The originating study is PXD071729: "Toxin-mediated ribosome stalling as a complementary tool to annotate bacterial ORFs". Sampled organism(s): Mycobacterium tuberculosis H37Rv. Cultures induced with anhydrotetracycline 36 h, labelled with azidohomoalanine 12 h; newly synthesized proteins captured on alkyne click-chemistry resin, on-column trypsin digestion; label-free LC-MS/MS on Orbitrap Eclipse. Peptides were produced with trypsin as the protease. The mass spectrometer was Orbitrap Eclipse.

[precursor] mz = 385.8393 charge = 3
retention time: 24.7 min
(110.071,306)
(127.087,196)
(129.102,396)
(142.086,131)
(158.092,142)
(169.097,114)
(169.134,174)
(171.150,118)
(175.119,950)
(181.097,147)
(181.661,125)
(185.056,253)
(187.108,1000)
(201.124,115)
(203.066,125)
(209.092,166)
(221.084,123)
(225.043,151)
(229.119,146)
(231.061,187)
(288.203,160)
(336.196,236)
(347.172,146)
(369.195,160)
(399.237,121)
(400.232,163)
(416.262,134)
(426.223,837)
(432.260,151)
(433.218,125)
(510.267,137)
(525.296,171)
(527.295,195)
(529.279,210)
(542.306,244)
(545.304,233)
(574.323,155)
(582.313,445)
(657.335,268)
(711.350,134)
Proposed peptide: DVDDEGVGGHR (confident)
Mods: none | Theoretical neutral mass: 1154.4952 Da | Error: +0.7 ppm | Bond coverage: 6 of 10 | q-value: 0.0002 | Source protein: Uncharacterized protein Rv0250c (Rv0250c, O53672) | Protein positions: 86-96 | Organism: Mycobacterium tuberculosis
Ions assigned:
(110.071,306) [imm(H)]
(127.087,196) [unassigned]
(129.102,396) [unassigned]
(142.086,131) [unassigned]
(158.092,142) [y1-NH3]
(169.097,114) [unassigned]
(169.134,174) [unassigned]
(171.150,118) [unassigned]
(175.119,950) [y1]
(181.097,147) [unassigned]
(181.661,125) [unassigned]
(185.056,253) [unassigned]
(187.108,1000) [a2]
(201.124,115) [unassigned]
(203.066,125) [internal DD-CO]
(209.092,166) [unassigned]
(221.084,123) [unassigned]
(225.043,151) [unassigned]
(229.119,146) [unassigned]
(231.061,187) [internal DD]
(288.203,160) [unassigned]
(336.196,236) [unassigned]
(347.172,146) [y7-H2O²⁺]
(369.195,160) [y3]
(399.237,121) [unassigned]
(400.232,163) [unassigned]
(416.262,134) [unassigned]
(426.223,837) [y4]
(432.260,151) [unassigned]
(433.218,125) [unassigned]
(510.267,137) [unassigned]
(525.296,171) [y5]
(527.295,195) [unassigned]
(529.279,210) [unassigned]
(542.306,244) [unassigned]
(545.304,233) [unassigned]
(574.323,155) [unassigned]
(582.313,445) [y6]
(657.335,268) [unassigned]
(711.350,134) [y7]